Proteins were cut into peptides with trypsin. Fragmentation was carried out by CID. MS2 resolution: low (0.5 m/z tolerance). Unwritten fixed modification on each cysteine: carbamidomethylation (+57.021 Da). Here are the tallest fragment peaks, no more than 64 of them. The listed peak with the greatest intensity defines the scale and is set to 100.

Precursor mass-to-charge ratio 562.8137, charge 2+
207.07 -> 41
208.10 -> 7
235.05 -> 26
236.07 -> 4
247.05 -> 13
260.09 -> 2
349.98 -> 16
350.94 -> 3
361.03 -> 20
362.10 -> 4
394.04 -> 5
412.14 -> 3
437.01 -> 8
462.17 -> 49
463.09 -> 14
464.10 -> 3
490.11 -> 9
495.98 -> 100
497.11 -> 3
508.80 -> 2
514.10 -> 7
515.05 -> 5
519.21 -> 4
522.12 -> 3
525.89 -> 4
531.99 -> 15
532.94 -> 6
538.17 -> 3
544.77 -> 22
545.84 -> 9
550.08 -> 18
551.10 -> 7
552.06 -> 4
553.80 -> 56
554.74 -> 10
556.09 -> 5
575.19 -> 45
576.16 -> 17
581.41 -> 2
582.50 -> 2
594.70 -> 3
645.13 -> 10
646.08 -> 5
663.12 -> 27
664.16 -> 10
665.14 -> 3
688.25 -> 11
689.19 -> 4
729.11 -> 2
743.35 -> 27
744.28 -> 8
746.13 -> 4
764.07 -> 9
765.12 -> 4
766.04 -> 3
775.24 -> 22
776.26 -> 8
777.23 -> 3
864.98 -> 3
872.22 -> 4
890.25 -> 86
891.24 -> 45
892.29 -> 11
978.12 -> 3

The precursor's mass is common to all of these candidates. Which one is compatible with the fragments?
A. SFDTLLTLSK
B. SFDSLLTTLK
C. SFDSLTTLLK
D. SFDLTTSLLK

SFDSLLTTLK, option B.

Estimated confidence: 99%
Interpreted peaks: {"890.25": "y8", "553.80": "prec-H2O++", "462.17": "y4", "575.19": "y5", "891.24": "y8 isotope", "207.07": "a2", "663.12": "b6", "235.05": "b2", "775.24": "y7", "361.03": "y3", "550.08": "b5", "576.16": "y5 isotope", "349.98": "b3", "531.99": "b5-H2O", "463.09": "y4 isotope", "688.25": "y6", "645.13": "b6-H2O", "664.16": "b6 isotope", "764.07": "b7", "776.26": "y7 isotope", "437.01": "b4", "551.10": "b5 isotope", "532.94": "b5-H2O isotope", "646.08": "b6-H2O isotope", "746.13": "b7-H2O", "362.10": "y3 isotope", "519.21": "y9++", "689.19": "y6 isotope", "765.12": "b7 isotope", "350.94": "b3 isotope", "522.12": "a5", "260.09": "y2"}